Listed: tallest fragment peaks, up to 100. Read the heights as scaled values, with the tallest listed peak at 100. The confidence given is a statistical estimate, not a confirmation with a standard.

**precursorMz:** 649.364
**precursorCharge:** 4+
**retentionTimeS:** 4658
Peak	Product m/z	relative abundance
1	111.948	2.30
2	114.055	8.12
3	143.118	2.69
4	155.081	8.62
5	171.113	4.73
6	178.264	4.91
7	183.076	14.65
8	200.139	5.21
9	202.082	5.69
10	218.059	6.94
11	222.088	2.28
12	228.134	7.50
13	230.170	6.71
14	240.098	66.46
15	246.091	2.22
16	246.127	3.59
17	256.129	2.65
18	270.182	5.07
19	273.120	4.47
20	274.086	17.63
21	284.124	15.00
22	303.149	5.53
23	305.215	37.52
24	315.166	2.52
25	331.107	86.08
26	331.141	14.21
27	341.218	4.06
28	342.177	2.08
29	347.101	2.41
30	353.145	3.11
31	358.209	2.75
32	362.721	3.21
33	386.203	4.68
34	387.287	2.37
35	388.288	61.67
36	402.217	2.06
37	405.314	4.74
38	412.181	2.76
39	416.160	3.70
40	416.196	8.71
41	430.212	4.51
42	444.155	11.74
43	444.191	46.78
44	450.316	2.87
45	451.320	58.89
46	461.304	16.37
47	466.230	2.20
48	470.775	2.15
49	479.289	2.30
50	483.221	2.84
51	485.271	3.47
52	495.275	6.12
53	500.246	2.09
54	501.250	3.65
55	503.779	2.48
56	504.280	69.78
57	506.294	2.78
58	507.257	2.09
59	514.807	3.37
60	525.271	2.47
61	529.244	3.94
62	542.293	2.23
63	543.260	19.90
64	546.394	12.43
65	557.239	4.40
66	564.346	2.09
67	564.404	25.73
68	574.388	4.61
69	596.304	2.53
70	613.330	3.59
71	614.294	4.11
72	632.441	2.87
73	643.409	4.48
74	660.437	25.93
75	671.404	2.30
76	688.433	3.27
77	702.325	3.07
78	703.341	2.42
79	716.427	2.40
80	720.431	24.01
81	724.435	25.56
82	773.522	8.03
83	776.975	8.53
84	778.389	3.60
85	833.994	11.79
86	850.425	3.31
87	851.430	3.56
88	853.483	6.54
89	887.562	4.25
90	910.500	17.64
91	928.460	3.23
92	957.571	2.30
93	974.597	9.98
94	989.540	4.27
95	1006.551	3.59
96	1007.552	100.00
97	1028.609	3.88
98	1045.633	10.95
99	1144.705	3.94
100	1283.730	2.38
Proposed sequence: [+42.0106]-AC[+57.0215]GLVASNLNLK[+304.2071]PGEC[+57.0215]LK[+304.2071] (high, 99%)
Mods: acetylation on the N-terminus, carbamidomethylation on C2, a TMTpro tag on K12, carbamidomethylation on C16 and a TMTpro tag on K18
Calculated monoisotopic mass: 2593.4217 Da
Intensity explained: 70%
Backbone bonds with an ion: 15 of 17
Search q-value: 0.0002
Observed mass: 2593.427 Da
Ion assignments: 114.055 = b1; 143.118 = int GL-CO; 155.081 = int PG; 171.113 = int GL; 200.139 = int NL-CO; 202.082 = int SN; 218.059 = int C[+57.0215]G; 228.134 = int NL; 246.091 = a2; 270.182 = int GLV; 273.120 = int ASN; 274.086 = b2; 284.124 = int PGE; 305.215 = cleaved tag; 315.166 = int SNL; 331.107 = b3; 331.141 = int C[+57.0215]GL; 341.218 = int LNL; 342.177 = int NLN; 347.101 = int GEC[+57.0215]; 362.721 = y3^2; 386.203 = int ASNL; 416.196 = a4; 430.212 = int C[+57.0215]GLV; 444.155 = int PGEC[+57.0215]; 444.191 = b4; 451.320 = y1; 495.275 = y6-H2O^2; 504.280 = y6^2; 543.260 = b5; 546.394 = y2-H2O; 557.239 = int PGEC[+57.0215]L; 564.404 = y2; 614.294 = b6; 660.437 = int NLK[+304.2071]; 716.427 = int K[+304.2071]PGE; 720.431 = y7^2; 724.435 = y3; 773.522 = int LNLK[+304.2071]; 776.975 = y8^2; 833.994 = y9^2; 853.483 = y4; 910.500 = y5; 928.460 = b9; 989.540 = y6-H2O; 1007.552 = y6

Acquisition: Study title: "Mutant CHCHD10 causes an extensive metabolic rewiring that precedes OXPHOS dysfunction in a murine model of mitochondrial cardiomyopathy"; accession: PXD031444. Taxonomy: Mus musculus. Sample conditions: material: heart. The protein sample was treated with trypsin for digestion. Fragmentation: HCD; instrument: Orbitrap Fusion Lumos.